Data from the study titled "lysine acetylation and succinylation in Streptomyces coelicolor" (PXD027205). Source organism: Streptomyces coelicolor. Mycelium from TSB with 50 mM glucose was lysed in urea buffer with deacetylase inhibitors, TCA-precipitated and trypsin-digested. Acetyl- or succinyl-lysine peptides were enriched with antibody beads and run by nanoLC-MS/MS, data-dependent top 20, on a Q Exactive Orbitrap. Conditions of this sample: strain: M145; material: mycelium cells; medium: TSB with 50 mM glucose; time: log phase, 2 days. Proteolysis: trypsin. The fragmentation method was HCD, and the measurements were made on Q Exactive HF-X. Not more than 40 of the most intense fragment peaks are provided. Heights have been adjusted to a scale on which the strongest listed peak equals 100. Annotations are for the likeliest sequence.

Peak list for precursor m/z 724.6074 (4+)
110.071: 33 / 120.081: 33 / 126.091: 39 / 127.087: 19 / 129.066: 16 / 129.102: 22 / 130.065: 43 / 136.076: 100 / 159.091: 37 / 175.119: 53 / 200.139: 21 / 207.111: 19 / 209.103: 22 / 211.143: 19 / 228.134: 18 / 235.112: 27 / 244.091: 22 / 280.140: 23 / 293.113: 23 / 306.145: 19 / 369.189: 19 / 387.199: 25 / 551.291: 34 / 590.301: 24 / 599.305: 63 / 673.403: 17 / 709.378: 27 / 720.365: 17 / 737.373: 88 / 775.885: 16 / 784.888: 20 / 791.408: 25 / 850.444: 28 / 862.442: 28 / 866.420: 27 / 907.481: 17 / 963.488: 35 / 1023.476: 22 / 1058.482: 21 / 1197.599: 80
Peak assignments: 175.12 y1, 387.20 y3, 791.41 y6, 862.44 y7, 963.49 y8, 1197.60 y10, 599.31 y10 2+, 720.37 y12 2+, 784.89 y13 2+, 866.42 y14 2+, 1023.48 y18 2+, 209.10 b2, 280.14 b3, 551.29 b6, 737.37 b7, 369.19 b7 2+, 907.48 b9, 590.30 y10-H2O 2+, 775.89 y13-H2O 2+, 709.38 a7, 129.07 int. GA, 244.09 int. GAD, 293.11 int. YE, 306.15 int. ASF, 110.07 immonium H, 120.08 immonium F, 126.09 immonium K(ac)-NH3, 136.08 immonium Y, 159.09 immonium W
Peptide: AHAITGWLGADAYELEPHTASFK(+42.01)PDR (prob. 99%)
Modifications: acetylation on K23; Precursor mass error: +0.6 ppm; Intensity explained: 80%; Source protein: PPM-type phosphatase domain-containing protein (SCO2667, Q9L254); Protein positions: 387-412; Organism: Streptomyces coelicolor; Measured neutral mass: 2894.400 Da; Residues the ladder does not order: A1-H2, I4-G6, A10-A12, L15-E16, P17-H18, S21-K23, P24-D25